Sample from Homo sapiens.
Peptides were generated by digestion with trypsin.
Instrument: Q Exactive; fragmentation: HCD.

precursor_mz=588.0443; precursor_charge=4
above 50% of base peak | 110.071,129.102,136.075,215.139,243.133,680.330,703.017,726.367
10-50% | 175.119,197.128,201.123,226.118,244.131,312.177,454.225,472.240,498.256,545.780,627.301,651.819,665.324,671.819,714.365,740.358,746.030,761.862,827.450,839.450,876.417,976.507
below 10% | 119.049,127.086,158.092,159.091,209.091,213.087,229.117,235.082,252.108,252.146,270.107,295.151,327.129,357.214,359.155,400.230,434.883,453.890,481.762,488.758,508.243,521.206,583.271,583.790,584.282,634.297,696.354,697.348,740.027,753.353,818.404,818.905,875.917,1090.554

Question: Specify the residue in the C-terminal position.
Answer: R = arginine.

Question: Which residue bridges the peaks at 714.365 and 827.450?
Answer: The separation is 113.085, consistent with leucine or isoleucine (L/I) at residue mass 113.084.

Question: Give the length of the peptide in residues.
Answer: Residue count: 19.

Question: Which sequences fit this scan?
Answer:
  IELDKDLYGPDNHLVEWHR [0.99]

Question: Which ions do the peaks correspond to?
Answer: 110.071 imm(H), 136.075 imm(Y), 158.092 y1-NH3, 159.091 imm(W), 175.119 y1, 201.123 internal LD-CO, 213.087 internal PD, 215.139 a2, 229.117 internal LD, 243.133 b2, 244.131 internal DK, 252.108 internal NH, 270.107 internal GPD, 295.151 y2-NH3, 312.177 y2, 327.129 internal PDN, 357.214 internal LDK, 359.155 internal DKD, 434.883 y10^3, 453.890 y11^3, 454.225 y11^3 isotope, 472.240 internal LDKD, 488.758 y7^2, 498.256 y3, 508.243 y12^3, 545.780 y8^2, 583.790 prec-NH3^4, 584.282 y14^3, 627.301 y4, 651.819 y10^2, 665.324 y16^3, 671.819 y11-NH3^2, 680.330 y11^2, 696.354 b6-H2O, 703.017 y17^3, 714.365 b6, 726.367 y5, 746.030 y18^3, 753.353 y12-NH3^2, 761.862 y12^2, 818.404 y13^2, 818.905 y13^2 isotope, 827.450 b7, 839.450 y6, 875.917 y14^2, 876.417 y14^2 isotope, 976.507 y7, 1090.554 y8

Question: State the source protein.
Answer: SWI/SNF-related matrix-associated actin-dependent regulator of chromatin subfamily D member 1 (SMARCD1, Q96GM5), residues 242 to 260 (not unique: other genes encoding it, 1).

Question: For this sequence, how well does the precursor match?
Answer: We calculate m/z 588.0460, so the error is -2.9 ppm.